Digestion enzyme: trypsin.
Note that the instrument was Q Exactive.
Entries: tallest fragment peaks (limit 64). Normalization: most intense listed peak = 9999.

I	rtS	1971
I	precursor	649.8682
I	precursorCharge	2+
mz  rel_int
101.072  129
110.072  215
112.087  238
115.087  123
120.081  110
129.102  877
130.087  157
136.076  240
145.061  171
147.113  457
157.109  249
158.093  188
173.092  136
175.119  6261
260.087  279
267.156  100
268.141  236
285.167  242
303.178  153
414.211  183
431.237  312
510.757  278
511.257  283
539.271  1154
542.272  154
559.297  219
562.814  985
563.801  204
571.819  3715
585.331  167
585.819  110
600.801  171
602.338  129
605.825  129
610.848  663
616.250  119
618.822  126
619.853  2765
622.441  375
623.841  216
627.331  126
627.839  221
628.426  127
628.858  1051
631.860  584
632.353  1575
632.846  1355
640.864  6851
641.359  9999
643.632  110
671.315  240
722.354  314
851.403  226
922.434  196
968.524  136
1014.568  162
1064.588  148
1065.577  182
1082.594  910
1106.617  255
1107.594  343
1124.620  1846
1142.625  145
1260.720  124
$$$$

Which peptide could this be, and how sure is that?
QREQEIALRR (very high, 99%)

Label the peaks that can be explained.
precursor-NH3^2+: 641.359
precursor-H2O^2+: 640.864
y1: 175.119
b9: 1124.620
b9^2+: 562.814
b9-NH3: 1107.594
b9-H2O: 1106.617
y1-H2O: 157.109
b2: 285.167
b5: 671.315
immonium R-NH3: 112.087
b2-NH3: 268.141
y1-NH3: 158.093
b3: 414.211
y8: 1014.568
b4: 542.272
b8: 968.524
a1: 101.072
y5: 628.426
b2-H2O: 267.156

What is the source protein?
GRB10-interacting GYF protein 2 (GIGYF2, Q6Y7W6, Homo sapiens), residues 797 to 806; the same sequence is also encoded elsewhere (other genes: 1).

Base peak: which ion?
Ion: precursor-NH3^2+. m/z: 641.359. Corresponds to the whole peptide after loss of ammonia.

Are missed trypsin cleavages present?
Yes, 2; the enzyme did not cut after R2 and R9.

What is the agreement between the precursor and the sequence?
Theory gives m/z 649.8680; the error is then +0.3 ppm.